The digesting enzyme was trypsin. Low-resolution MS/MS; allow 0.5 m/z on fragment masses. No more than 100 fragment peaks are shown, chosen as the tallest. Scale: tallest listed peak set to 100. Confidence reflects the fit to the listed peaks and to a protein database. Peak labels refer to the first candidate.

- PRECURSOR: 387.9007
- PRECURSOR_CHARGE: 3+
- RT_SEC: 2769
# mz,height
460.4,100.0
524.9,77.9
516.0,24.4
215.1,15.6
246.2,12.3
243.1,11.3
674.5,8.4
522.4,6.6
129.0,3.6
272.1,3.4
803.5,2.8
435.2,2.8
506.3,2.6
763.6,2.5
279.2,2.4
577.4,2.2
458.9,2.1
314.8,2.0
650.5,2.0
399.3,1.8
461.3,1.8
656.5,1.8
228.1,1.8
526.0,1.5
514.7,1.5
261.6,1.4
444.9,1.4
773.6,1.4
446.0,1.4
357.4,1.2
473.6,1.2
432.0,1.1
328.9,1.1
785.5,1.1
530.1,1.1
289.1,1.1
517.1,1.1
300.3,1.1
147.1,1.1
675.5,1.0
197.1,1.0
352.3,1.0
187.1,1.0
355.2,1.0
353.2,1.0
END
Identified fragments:
m/z 246.2: y2 +VK
m/z 522.4: y4 +FE
m/z 763.6: y6 +IK
m/z 460.4: y8²⁺ +GV
m/z 524.9: y9²⁺ +E
m/z 243.1: b2 +IE
m/z 458.9: b8²⁺
m/z 516.0: y9-H2O²⁺
m/z 215.1: a2
m/z 272.1: a3
Call: IEGVIKFEVK, probability 99%
Molecular formula: C55H92N12O15
Error: -0.2 ppm
Matched intensity: 80%
Bonds covered: 5 of 9
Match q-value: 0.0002
Observed mass: 1160.680 Da
Stretches of unproven order: G3-V4, I5-K6, F7-E8, V9-K10